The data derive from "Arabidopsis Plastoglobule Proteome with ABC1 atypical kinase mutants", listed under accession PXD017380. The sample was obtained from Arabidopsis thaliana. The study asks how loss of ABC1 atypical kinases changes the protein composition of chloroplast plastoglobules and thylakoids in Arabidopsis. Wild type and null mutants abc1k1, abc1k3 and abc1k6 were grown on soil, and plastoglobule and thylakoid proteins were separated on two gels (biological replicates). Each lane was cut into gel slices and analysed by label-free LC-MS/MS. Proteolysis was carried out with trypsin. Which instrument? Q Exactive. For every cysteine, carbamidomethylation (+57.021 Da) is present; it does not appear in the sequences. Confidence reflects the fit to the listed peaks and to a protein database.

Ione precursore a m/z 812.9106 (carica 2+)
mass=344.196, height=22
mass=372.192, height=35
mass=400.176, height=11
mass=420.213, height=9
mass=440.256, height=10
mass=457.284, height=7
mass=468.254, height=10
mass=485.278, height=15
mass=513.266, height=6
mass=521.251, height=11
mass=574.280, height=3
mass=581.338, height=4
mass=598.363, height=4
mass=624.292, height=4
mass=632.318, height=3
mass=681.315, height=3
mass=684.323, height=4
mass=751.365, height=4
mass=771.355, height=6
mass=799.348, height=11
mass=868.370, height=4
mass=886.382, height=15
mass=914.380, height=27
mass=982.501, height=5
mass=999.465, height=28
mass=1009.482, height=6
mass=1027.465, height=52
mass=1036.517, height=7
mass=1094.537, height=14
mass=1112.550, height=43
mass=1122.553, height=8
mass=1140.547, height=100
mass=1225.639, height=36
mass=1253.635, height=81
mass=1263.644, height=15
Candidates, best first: {"GSNIIILDS[Formyl]YTDSAK": 0.70}
Observed mass: 1623.807 Da
Peaks accounted for:
- a_4+, 344.20
- b_4+, 372.19
- y_7++, 400.18
- y_4+, 420.21
- a_5+, 457.28
- b_5-NH3+, 468.25
- b_5+, 485.28
- y_5+, 521.25
- b_6-NH3+, 581.34
- b_6+, 598.36
- y_6+, 684.32
- y_7+, 799.35
- y_8+, 914.38
- y_9+, 1027.47
- y_10-H2O+, 1122.55
- y_10+, 1140.55
- y_11+, 1253.64